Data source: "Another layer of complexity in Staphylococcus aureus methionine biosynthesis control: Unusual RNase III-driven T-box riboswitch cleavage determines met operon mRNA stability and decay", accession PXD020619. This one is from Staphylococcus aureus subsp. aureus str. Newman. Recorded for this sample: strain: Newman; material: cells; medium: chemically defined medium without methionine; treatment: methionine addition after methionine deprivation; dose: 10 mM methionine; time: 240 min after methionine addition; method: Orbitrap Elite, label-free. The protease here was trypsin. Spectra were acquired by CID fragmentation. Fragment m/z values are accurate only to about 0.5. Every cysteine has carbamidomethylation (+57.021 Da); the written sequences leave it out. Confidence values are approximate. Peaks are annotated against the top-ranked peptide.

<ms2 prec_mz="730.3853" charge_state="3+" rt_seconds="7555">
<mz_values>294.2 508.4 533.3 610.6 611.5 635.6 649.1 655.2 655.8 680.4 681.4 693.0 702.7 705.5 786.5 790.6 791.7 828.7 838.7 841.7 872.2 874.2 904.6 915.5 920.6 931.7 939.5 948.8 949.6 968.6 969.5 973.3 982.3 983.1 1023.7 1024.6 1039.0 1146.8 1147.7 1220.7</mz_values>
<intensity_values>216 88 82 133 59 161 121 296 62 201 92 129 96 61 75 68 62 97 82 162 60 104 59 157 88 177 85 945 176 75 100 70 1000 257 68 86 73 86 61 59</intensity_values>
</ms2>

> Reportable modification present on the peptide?
No, nothing to report.

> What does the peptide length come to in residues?
18 residues long.

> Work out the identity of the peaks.
294.2 [y2] | 508.4 [y4] | 786.5 [y6] | 915.5 [y7] | 635.6 [y10²⁺] | 838.7 [y13²⁺] | 874.2 [y14²⁺] | 931.7 [y15²⁺] | 982.3 [y16²⁺] | 655.2 [y16³⁺] | 920.6 [b8] | 1146.8 [b10] | 702.7 [b12²⁺] | 841.7 [b14²⁺] | 948.8 [b16²⁺] | 973.3 [y16-H2O²⁺] | 939.5 [b16-H2O²⁺] | 693.0 [y11²⁺ or y17³⁺] | 1147.7 [b10 13C]

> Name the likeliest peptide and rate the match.
LLTDAYKDLLKEYDVDFK (prob. 0.99)